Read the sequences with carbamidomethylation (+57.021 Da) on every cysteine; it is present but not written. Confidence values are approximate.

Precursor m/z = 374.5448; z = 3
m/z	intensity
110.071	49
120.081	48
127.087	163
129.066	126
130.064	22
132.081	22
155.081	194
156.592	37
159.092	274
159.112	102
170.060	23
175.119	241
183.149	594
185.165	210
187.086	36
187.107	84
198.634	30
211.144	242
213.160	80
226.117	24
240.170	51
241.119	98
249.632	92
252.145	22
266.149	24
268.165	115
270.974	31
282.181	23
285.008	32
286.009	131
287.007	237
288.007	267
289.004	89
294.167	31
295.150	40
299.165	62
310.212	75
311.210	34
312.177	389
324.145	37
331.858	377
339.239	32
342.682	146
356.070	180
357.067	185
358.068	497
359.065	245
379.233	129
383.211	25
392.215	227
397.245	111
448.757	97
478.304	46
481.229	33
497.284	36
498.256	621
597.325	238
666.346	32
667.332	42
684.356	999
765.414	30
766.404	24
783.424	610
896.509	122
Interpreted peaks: 175.119 = y1 +R, 312.177 = y2 +H, 156.592 = y2²⁺, 498.256 = y3 +W, 249.632 = y3²⁺, 597.325 = y4 +V, 299.165 = y4²⁺, 684.356 = y5 +S, 342.682 = y5²⁺, 783.424 = y6 +V, 392.215 = y6²⁺, 896.509 = y7 +I, 448.757 = y7²⁺, 497.284 = y8²⁺ +P, 331.858 = y8³⁺, 129.066 = b2 +AG, 226.117 = b3 +P, 294.167 = y2-H2O, 295.150 = y2-NH3, 481.229 = y3-NH3, 241.119 = y3-NH3²⁺, 666.346 = y5-H2O, 667.332 = y5-NH3, 765.414 = y6-H2O, 766.404 = y6-NH3, 383.211 = y6-H2O²⁺, 127.087 = internal-GP-CO, 155.081 = internal-GP, 159.112 = internal-VS-CO, 183.149 = internal-PI-CO, 185.165 = internal-IV-CO, 187.107 = internal-VS, 211.144 = internal-PI, 213.160 = internal-IV, 268.165 = internal-GPI, 310.212 = internal-PIV, 324.145 = internal-WH, 397.245 = internal-PIVS, 110.071 = imm. H, 159.092 = imm. W
Potential peptides: {"AGPIVSVWHR": "99%"}
Modified residues: none; Calculated mass: 1120.6142 Da; Precursor mass error: -1.4 ppm; Protein match: Regulation of nuclear pre-mRNA domain-containing protein 1B (RPRD1B, Q9NQG5); Position in protein: 37-46; Protein's organism: Homo sapiens; Stretches of unproven order: A1-G2

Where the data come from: The sample was obtained from Homo sapiens. How were the ions fragmented? By HCD.